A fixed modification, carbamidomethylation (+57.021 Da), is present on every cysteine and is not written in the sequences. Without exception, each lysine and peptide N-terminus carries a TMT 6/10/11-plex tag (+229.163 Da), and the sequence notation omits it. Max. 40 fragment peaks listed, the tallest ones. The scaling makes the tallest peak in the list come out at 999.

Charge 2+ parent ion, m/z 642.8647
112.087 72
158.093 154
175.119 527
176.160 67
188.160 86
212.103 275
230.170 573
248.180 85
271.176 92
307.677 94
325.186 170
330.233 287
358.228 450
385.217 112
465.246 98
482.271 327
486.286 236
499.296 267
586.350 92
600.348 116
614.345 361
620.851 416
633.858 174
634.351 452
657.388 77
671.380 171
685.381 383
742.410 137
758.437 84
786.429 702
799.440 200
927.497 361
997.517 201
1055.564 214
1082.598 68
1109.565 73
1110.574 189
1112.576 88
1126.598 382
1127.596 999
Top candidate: QQQATPNLR
Estimated confidence: 99%
PTMs: only the fixed ones
Chemical formula: C51[13C]4H94N17[15N]O17
Calculated monoisotopic mass: 1283.7149 Da
Error: -0.0 ppm
Explained intensity: 70%
Cleavages seen: 7 of 8
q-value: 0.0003
Protein's organism: Gallus gallus
Neutral mass: 1283.715 Da
Order not shown by the fragments: P6-N7
Fragment annotation:
112.087,imm(R-NH3)
158.093,y1-NH3
175.119,y1
212.103,int. PN
230.170,intact tag
271.176,y2-NH3
325.186,int. PNL
330.233,a1
358.228,b1
385.217,y3-NH3
482.271,y4-NH3
486.286,b2
499.296,y4
586.350,a3
600.348,y5
614.345,b3
633.858,precursor-H2O^2+
634.351,precursor-NH3^2+
657.388,a4
671.380,y6
685.381,b4
758.437,a5
786.429,b5
799.440,y7
927.497,y8
997.517,b7

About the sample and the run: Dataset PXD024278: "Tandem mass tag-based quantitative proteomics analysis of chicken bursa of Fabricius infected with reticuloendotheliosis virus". The origin of the sample is Gallus gallus. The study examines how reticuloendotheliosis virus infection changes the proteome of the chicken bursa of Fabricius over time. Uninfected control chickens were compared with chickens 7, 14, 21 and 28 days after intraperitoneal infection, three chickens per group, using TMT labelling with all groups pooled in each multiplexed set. Sample details: strain: specific-pathogen-free chicken; material: bursa of Fabricius; fraction: 5. The protease used was trypsin. The fragmentation method was HCD, and the measurements were made on Q Exactive Plus.